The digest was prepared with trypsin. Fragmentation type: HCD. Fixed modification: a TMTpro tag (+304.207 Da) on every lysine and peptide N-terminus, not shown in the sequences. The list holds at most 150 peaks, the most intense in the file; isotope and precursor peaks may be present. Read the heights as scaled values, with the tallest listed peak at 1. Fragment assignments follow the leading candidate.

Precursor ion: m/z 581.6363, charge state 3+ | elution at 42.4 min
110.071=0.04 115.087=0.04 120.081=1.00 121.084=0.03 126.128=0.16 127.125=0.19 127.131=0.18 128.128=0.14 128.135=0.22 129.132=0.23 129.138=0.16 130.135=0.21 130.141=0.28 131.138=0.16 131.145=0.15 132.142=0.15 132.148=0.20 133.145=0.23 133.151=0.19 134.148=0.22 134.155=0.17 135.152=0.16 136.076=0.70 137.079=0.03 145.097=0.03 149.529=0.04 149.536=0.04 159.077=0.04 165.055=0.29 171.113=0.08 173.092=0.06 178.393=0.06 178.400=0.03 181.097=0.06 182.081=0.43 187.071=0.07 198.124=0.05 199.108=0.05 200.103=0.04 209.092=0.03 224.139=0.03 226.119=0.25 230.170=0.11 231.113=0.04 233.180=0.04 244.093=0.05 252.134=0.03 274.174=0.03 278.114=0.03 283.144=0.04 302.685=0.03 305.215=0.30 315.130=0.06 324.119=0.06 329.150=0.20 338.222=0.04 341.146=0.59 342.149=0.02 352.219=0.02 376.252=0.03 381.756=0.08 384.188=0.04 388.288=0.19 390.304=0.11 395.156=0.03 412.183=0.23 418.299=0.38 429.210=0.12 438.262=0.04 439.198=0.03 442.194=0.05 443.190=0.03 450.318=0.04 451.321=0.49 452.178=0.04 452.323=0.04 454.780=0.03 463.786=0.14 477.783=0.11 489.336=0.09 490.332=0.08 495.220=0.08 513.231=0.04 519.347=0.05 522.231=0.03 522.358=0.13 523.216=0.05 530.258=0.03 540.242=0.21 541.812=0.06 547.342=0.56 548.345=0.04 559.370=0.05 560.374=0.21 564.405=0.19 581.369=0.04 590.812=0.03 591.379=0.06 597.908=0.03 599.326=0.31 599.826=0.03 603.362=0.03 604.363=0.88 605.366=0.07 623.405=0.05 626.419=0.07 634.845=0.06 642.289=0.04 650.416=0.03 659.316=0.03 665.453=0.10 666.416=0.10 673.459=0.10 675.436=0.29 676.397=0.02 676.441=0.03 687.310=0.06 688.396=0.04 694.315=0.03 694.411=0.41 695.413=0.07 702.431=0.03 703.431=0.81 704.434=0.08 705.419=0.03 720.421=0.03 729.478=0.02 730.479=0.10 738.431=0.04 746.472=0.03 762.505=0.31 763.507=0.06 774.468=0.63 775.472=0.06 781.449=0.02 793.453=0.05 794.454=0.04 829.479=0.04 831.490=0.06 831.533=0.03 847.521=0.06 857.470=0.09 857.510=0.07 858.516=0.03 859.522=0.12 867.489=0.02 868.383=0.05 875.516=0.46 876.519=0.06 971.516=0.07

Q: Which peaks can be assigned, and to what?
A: 182.08 [y1], 329.15 [y2], 868.38 [y7], 418.30 [b1], 547.34 [b2], 604.36 [b3], 703.43 [b4], 774.47 [b5], 875.52 [b6], 439.20 [y3-H2O], 857.51 [b6-H2O], 390.30 [a1], 519.35 [a2], 675.44 [a4], 746.47 [a5], 847.52 [a6], 145.10 [int AT-CO], 159.08 [int EG-CO], 171.11 [int VA], 173.09 [int AT], 181.10 [int TP-H2O], 187.07 [int EG], 198.12 [int PQ-CO], 199.11 [int TP], 200.10 [int AQ], 226.12 [int PQ], 244.09 [int QD], 315.13 [int QDA], 341.15 [int PQD], 412.18 [int PQDA], 442.19 [int TPQD], 443.19 [int QDAQ], 540.24 [int PQDAQ], 687.31 [int PQDAQF], 120.08 [imm F], 136.08 [imm Y], 305.22 [cleaved tag], 126.13 [reporter], 127.13 [reporter], 127.13 [reporter], 128.13 [reporter], 128.14 [reporter], 129.13 [reporter], 129.14 [reporter], 130.14 [reporter], 130.14 [reporter], 131.14 [reporter], 131.15 [reporter], 132.14 [reporter], 132.15 [reporter], 133.15 [reporter], 133.15 [reporter], 134.15 [reporter], 134.16 [reporter], 135.15 [reporter], 121.08 [imm F M+1], 137.08 [imm Y M+1], 342.15 [int PQD M+1], 548.35 [b2 M+1], 605.37 [b3 M+1], 676.44 [a4 M+1], 704.43 [b4 M+1], 775.47 [b5 M+1], 858.52 [b6-H2O M+1], 876.52 [b6 M+1]

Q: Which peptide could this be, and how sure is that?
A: IEGVATPQDAQFY
Reliability: very high, 99%